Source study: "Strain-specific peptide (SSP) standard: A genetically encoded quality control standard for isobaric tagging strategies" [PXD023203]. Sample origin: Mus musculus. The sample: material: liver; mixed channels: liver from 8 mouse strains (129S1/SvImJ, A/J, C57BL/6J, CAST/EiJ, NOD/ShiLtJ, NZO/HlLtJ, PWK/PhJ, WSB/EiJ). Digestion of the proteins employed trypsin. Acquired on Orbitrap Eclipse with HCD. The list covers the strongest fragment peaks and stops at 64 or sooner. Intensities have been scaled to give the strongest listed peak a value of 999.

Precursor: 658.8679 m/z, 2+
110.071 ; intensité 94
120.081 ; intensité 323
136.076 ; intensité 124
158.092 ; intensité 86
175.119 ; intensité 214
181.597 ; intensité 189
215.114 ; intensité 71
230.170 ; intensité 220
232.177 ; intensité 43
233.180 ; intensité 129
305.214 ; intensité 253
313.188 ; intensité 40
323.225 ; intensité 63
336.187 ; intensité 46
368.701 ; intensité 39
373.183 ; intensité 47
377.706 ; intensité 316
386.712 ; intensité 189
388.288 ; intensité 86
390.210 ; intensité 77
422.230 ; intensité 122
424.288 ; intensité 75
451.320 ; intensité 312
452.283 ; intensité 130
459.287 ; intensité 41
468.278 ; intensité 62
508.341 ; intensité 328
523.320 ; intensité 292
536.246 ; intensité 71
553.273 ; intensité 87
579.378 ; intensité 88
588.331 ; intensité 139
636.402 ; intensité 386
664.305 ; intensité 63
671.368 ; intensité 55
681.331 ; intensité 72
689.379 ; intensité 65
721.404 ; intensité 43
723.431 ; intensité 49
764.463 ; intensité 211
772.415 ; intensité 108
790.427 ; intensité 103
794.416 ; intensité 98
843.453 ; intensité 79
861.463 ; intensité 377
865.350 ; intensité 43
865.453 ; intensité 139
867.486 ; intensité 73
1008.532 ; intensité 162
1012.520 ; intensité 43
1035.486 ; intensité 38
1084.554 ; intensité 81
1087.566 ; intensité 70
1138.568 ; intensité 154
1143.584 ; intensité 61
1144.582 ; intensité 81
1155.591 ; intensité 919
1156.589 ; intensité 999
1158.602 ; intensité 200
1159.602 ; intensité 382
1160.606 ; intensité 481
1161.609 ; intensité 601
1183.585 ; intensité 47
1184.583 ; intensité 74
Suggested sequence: (tmtpro)-FAIQYGTGR
Reliability: almost certain
Modifications: a TMTpro tag on the N-terminus | Monoisotopic mass: 1315.7209 Da | Intensity explained: 27% | Backbone bonds with an ion: 6 of 8 | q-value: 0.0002 | Protein: Napsin-A (Napsa, O09043) | Protein's organism: Mus musculus | Precursor neutral mass: 1315.721 Da
What each peak is:
110.071 ; intensité 94 (?)
120.081 ; intensité 323 (F immonium)
136.076 ; intensité 124 (Y immonium)
158.092 ; intensité 86 (y_1-NH3)
175.119 ; intensité 214 (y_1)
181.597 ; intensité 189 (?)
215.114 ; intensité 71 (y_2-NH3)
230.170 ; intensité 220 (?)
232.177 ; intensité 43 (?)
233.180 ; intensité 129 (?)
305.214 ; intensité 253 (whole tag)
313.188 ; intensité 40 (int. AIQ)
323.225 ; intensité 63 (?)
336.187 ; intensité 46 (?)
368.701 ; intensité 39 (?)
373.183 ; intensité 47 (y_4-NH3)
377.706 ; intensité 316 (?)
386.712 ; intensité 189 (?)
388.288 ; intensité 86 (?)
390.210 ; intensité 77 (y_4)
422.230 ; intensité 122 (?)
424.288 ; intensité 75 (a_1)
451.320 ; intensité 312 (?)
452.283 ; intensité 130 (b_1)
459.287 ; intensité 41 (?)
468.278 ; intensité 62 (?)
508.341 ; intensité 328 (?)
523.320 ; intensité 292 (b_2)
536.246 ; intensité 71 (y_5-NH3)
553.273 ; intensité 87 (y_5)
579.378 ; intensité 88 (?)
588.331 ; intensité 139 (?)
636.402 ; intensité 386 (b_3)
664.305 ; intensité 63 (y_6-NH3)
671.368 ; intensité 55 (?)
681.331 ; intensité 72 (y_6)
689.379 ; intensité 65 (?)
721.404 ; intensité 43 (?)
723.431 ; intensité 49 (?)
764.463 ; intensité 211 (b_4)
772.415 ; intensité 108 (?)
790.427 ; intensité 103 (?)
794.416 ; intensité 98 (y_7)
843.453 ; intensité 79 (?)
861.463 ; intensité 377 (?)
865.350 ; intensité 43 (?)
865.453 ; intensité 139 (y_8)
867.486 ; intensité 73 (?)
1008.532 ; intensité 162 (?)
1012.520 ; intensité 43 (?)
1035.486 ; intensité 38 (?)
1084.554 ; intensité 81 (?)
1087.566 ; intensité 70 (?)
1138.568 ; intensité 154 (?)
1143.584 ; intensité 61 (?)
1144.582 ; intensité 81 (?)
1155.591 ; intensité 919 (?)
1156.589 ; intensité 999 (?)
1158.602 ; intensité 200 (?)
1159.602 ; intensité 382 (?)
1160.606 ; intensité 481 (?)
1161.609 ; intensité 601 (?)
1183.585 ; intensité 47 (?)
1184.583 ; intensité 74 (?)